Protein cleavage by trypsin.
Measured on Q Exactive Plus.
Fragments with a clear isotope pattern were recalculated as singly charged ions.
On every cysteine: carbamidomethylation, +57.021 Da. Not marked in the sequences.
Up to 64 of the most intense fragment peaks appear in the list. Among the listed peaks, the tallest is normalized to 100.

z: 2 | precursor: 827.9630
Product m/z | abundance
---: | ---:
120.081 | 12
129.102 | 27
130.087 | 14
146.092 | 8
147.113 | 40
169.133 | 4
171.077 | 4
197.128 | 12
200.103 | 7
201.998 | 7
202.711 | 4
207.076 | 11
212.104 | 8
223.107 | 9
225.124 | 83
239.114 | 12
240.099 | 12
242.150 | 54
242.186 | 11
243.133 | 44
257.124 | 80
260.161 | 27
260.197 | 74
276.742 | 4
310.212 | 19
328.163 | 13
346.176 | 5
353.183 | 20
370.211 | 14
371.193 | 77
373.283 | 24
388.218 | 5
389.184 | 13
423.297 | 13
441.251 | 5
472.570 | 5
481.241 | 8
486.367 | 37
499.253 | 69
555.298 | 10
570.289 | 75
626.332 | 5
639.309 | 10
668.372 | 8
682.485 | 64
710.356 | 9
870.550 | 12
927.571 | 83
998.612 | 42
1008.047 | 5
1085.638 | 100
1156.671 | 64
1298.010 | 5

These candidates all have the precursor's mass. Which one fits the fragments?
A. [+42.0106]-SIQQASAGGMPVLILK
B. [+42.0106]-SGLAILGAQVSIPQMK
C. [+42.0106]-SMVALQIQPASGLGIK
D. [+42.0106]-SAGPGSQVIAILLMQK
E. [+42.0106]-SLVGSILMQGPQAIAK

Option A, [+42.0106]-SIQQASAGGMPVLILK.

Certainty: 99%
Peak annotations:
y11	1085.638
y9	927.571
b2-H2O	225.124
QQ internal	257.124
b3	371.193
b5	570.289
y2	260.197
b4	499.253
y12	1156.671
y6	682.485
IQ internal	242.150
b2	243.133
y10	998.612
y1	147.113
y4	486.367
y1-H2O	129.102
y3	373.283
b3-H2O	353.183
PVL internal	310.212
IQQ internal	370.211
y1-NH3	130.087
QQA internal	328.163
PVLI internal	423.297
y8	870.550
PV internal	197.128
y2-H2O	242.186
b6-H2O	639.309
b7-H2O	710.356
b4-H2O	481.241
QA internal	200.103
MPVL internal	441.251
PV-CO internal	169.133